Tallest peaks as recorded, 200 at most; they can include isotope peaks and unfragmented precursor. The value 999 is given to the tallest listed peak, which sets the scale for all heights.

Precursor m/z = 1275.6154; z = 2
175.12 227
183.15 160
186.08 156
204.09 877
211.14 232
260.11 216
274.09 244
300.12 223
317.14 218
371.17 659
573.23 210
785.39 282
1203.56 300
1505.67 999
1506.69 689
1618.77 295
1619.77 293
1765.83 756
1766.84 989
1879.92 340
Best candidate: SDPLC[Carbamidomethyl]VLFLNTSGHQWYEVER, 90%
Formula: C114H168N30O35S
Mass error: +6.0 ppm
Measured neutral mass: 2549.216 Da
Residues whose order the peaks leave open: S1-P3, L4-C5, V6-L7, N10-S12, G13-E20
Annotated peaks: 175.12 is y1+ +R, 1203.56 is y9+, 1505.67 is y12+ +NTS, 1618.77 is y13+ +L, 1765.83 is y14+ +F, 300.12 is b3+ +SDP, 573.23 is b5+ +LC[Carbamidomethyl], 785.39 is b7+ +VL, 183.15 is int. PL-CO, 211.14 is int. PL, 260.11 is int. C[Carbamidomethyl]V, 371.17 is int. PLC[Carbamidomethyl], 1619.77 is y13+ isotope, 1766.84 is y14+ isotope

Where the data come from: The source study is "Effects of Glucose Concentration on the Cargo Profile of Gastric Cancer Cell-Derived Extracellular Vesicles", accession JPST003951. The sample was taken from Mus musculus. The digesting enzyme was trypsin. Instrument | Q Exactive.